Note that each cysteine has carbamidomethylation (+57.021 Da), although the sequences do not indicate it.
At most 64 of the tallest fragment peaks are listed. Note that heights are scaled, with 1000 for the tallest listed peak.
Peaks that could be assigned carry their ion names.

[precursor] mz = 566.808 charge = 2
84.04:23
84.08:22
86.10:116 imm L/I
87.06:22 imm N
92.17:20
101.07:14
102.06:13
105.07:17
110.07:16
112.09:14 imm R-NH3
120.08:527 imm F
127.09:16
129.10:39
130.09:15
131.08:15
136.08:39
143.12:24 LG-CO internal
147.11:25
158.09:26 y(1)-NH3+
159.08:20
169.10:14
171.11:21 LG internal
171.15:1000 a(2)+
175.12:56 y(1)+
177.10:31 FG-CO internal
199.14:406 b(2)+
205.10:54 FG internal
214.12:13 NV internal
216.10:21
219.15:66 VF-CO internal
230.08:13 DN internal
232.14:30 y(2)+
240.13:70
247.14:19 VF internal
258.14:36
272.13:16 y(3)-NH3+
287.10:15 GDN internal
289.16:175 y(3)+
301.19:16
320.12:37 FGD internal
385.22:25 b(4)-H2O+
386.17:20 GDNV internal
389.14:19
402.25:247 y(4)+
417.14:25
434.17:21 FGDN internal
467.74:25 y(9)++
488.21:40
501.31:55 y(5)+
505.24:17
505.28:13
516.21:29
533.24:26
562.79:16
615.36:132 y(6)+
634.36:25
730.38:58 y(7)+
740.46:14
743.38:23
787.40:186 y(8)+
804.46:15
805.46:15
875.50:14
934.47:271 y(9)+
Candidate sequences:
1) VVFGDNVLGGR (99%)
Intensity explained: 83%
Protein: Lipoprotein (VSAL_I1297, B6EK32)
Species: Aliivibrio salmonicida
Precursor neutral mass: 1131.601 Da

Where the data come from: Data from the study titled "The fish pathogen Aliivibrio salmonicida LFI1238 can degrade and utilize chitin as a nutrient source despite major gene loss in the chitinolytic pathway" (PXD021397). Species of origin: Aliivibrio salmonicida LFI1238. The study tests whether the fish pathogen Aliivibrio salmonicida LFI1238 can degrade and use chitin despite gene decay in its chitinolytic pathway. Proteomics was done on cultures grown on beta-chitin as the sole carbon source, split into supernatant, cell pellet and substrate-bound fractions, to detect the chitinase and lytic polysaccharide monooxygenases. Sample conditions: strain: LFI1238; medium: minimal medium with 1% beta-chitin as sole carbon source; time: mid-exponential phase. Proteolytic enzyme: trypsin. Instrument: Q Exactive (fragmentation by HCD).